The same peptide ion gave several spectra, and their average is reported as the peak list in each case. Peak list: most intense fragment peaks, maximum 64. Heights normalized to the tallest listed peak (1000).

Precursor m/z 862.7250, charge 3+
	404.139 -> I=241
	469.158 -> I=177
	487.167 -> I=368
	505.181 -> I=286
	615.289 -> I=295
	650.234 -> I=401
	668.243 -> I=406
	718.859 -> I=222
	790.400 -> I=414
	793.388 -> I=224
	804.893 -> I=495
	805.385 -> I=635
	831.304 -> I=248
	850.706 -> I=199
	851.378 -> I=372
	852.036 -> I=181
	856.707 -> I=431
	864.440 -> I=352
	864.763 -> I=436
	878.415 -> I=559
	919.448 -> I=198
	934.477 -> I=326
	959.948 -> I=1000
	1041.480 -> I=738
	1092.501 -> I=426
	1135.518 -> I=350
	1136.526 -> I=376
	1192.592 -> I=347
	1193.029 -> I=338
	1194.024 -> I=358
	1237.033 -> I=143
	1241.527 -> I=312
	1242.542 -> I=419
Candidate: NSDSTYYFGDMIGGALTFFHGTGK - probable
Elemental formula: C117H164N28O37S
Bond coverage: 9 of 23
Assigned peaks:
	404.139 -> I=241 b4
	469.158 -> I=177 none
	487.167 -> I=368 b5-H2O
	505.181 -> I=286 b5
	615.289 -> I=295 none
	650.234 -> I=401 b6-H2O
	668.243 -> I=406 b6
	718.859 -> I=222 y14++
	790.400 -> I=414 none
	793.388 -> I=224 y7
	804.893 -> I=495 none
	805.385 -> I=635 none
	831.304 -> I=248 b7
	850.706 -> I=199 none
	851.378 -> I=372 none
	852.036 -> I=181 none
	856.707 -> I=431 prec-H2O+++
	864.440 -> I=352 none
	864.763 -> I=436 none
	878.415 -> I=559 y17++
	919.448 -> I=198 none
	934.477 -> I=326 none
	959.948 -> I=1000 y18++
	1041.480 -> I=738 y19++
	1092.501 -> I=426 none
	1135.518 -> I=350 y21++
	1136.526 -> I=376 none
	1192.592 -> I=347 y12
	1193.029 -> I=338 y22++
	1194.024 -> I=358 none
	1237.033 -> I=143 none
	1241.527 -> I=312 none
	1242.542 -> I=419 none

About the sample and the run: Source species: Zea mays. Which fragmentation method? CID.